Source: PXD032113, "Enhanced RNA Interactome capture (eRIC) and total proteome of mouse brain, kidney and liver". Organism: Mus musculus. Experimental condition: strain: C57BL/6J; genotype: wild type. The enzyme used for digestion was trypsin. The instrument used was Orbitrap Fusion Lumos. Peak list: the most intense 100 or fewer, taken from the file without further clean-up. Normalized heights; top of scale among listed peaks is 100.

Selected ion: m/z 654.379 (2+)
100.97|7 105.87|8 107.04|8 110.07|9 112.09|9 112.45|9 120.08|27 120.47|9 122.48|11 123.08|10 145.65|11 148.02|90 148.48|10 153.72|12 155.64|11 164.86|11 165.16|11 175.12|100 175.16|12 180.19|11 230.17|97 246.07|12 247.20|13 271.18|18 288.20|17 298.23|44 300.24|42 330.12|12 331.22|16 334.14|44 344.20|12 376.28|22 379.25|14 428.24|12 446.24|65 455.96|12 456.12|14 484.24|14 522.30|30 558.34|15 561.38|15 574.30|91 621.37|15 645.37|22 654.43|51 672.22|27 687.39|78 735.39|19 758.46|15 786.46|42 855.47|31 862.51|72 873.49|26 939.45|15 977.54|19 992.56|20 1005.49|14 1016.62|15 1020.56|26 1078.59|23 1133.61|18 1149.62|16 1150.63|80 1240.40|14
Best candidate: (+229.16)-TDQLVSFLR
Reliability: confident
Mods: a TMT 6/10/11-plex tag on the N-terminus; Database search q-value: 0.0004; Observed mass: 1306.743 Da; Order not fixed by the main ion series: none
Fragment matches: 175.12 [y1 +R] | 288.20 [y2 +L] | 522.30 [y4 +SF] | 621.37 [y5 +V] | 862.51 [y7 +QL] | 977.54 [y8 +D] | 331.22 [b1 +(+229.16)-T] | 446.24 [b2 +D] | 574.30 [b3 +Q] | 687.39 [b4 +L] | 786.46 [b5 +V] | 873.49 [b6 +S] | 1020.56 [b7 +F] | 271.18 [y2-NH3] | 855.47 [b6-H2O] | 758.46 [a5] | 992.56 [a7] | 645.37 [precursor-H2O++] | 112.09 [imm(R-NH3)] | 120.08 [imm(F)] | 230.17 [cleaved tag]